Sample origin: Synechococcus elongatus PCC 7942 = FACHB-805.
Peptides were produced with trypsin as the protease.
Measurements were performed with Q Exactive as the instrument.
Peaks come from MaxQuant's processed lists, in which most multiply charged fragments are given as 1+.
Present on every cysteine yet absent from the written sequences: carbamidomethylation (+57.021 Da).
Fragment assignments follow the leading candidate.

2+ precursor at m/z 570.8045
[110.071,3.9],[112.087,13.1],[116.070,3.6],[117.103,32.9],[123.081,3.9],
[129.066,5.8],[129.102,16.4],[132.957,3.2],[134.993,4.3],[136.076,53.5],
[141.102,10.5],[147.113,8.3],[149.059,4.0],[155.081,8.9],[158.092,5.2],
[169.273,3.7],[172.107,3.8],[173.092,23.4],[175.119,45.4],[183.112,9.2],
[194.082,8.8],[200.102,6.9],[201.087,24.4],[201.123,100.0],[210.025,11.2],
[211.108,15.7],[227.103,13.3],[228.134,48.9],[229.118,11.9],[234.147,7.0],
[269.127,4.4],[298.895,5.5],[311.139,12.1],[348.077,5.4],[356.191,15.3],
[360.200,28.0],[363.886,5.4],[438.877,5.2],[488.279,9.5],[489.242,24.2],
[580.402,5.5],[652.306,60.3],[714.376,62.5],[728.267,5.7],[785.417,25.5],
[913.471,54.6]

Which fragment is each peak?
ion	m/z
y1+ +R	175.119
y4+ +IAE	488.279
y6+ +PE	714.376
y7+ +A	785.417
y8+ +Q	913.471
b2+ +VQ	228.134
b3+ +Q	356.191
y1-NH3+	158.092
b2-NH3+	211.108
immonium R-NH3	112.087

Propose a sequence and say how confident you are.
VQQAPEIAER 0.99